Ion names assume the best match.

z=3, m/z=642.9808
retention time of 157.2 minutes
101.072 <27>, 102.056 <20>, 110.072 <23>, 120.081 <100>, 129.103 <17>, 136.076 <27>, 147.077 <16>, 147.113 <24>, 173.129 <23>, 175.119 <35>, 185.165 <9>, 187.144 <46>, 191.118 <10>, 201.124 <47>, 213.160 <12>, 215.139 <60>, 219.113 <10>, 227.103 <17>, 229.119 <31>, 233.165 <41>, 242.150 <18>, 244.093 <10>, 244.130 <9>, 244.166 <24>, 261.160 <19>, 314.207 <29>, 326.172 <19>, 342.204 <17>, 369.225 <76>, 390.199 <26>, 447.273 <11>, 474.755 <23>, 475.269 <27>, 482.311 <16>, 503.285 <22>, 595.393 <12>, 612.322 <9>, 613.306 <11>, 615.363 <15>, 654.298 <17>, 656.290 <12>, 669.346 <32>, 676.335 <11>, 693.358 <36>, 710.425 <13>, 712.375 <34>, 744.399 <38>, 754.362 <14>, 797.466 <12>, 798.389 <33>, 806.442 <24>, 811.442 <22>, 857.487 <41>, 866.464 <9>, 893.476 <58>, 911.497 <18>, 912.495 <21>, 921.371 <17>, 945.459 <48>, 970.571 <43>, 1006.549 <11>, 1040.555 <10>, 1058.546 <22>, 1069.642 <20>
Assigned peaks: 120.08 Imm-F; 893.48 y7+; 233.17 a2+; 693.36 y5+; 314.21 LSL internal; 101.07 Imm-Q; 390.20 y3+; 806.44 y6+; 147.11 y1+; 503.29 y4+; 102.06 Imm-E; 261.16 b2+; 921.37 b7+; 129.10 y1-H2O+; 1006.55 y8+; 676.34 y5-NH3+
Putative peptide: FLQDC(cam)QELSLW(kyn)INEK
Match confidence: 90%
Formula: C85H131N21O28S; Mass error: +0.7 ppm; Bonds covered: 8 of 14; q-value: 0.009; Precursor neutral mass: 1925.921 Da; Stretches of unproven order: F1-L2, Q3-E7, N13-E14

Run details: Sample details: organism: Gallus gallus; fraction: high-pH fraction 7. The proteins underwent trypsin digestion. Instrument: Q Exactive (fragmentation by HCD).